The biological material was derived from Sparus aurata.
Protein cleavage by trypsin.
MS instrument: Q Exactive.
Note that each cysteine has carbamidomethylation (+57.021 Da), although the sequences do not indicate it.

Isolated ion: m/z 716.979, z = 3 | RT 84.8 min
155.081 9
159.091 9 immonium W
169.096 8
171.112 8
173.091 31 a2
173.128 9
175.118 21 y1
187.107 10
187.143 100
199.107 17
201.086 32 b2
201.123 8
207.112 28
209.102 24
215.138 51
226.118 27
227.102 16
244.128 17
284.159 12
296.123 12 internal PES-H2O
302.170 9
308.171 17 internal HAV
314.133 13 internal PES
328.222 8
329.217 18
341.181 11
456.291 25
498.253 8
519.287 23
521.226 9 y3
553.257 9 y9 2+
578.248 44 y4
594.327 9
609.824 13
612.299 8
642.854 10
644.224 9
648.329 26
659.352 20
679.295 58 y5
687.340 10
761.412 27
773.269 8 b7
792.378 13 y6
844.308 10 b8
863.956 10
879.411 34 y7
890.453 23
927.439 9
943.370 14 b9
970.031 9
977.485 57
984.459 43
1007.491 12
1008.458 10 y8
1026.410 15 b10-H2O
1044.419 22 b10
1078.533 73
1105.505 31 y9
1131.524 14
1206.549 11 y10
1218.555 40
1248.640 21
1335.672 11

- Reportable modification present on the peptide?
  No.

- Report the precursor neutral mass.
  Evaluating 3 × (m/z − 1.00728) gives 2147.915 Da.

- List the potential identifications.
  AEMSCGHAVTPESLTGWCR
Posterior probability: 0.99
Probably co-isolated: TLSFGSDLNYSTK [z=2] - 215.138 (b2), 302.170 (b3), 498.253 (y4), 612.299 (y5), 927.439 (y8), 984.459 (y9), 1131.524 (y10), 1218.555 (y11)